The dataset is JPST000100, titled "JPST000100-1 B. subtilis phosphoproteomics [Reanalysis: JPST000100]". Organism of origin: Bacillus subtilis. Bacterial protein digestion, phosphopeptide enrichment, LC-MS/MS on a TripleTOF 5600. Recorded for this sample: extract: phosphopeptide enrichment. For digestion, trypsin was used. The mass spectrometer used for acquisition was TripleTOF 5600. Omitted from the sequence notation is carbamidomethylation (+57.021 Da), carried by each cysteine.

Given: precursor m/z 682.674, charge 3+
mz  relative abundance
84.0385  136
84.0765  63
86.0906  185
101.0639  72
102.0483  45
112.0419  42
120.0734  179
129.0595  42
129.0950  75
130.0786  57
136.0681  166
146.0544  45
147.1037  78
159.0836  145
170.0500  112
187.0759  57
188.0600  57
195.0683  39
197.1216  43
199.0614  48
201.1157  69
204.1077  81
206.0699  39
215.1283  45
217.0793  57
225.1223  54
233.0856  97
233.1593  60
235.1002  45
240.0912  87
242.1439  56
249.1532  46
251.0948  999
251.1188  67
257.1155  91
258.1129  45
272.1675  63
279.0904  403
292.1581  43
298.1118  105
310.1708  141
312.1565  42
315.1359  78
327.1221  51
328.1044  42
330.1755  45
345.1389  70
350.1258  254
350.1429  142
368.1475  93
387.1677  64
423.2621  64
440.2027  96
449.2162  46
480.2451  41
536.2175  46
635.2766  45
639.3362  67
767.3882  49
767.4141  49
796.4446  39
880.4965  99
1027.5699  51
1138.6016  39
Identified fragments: 310.1708 -> y2 +YK | 423.2621 -> y3 +L | 639.3362 -> y5 +SE | 767.3882 -> y6 +Q | 279.0904 -> b2 +DY | 350.1258 -> b3 +A | 635.2766 -> b5 +VW
First choice: DYAVWQQQFIQSELYK 0.90
Modifications: none; Calculated mass: 2044.9894 Da; Cleavages seen: 7 of 15; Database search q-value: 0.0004; Protein match: Surfactin synthase subunit 1 (srfAA, P27206); Residues: 2259-2274; Observed mass: 2045.000 Da; Order taken from the database: D1-Y2, V4-W5, Q6-I10, S12-E13, Y15-K16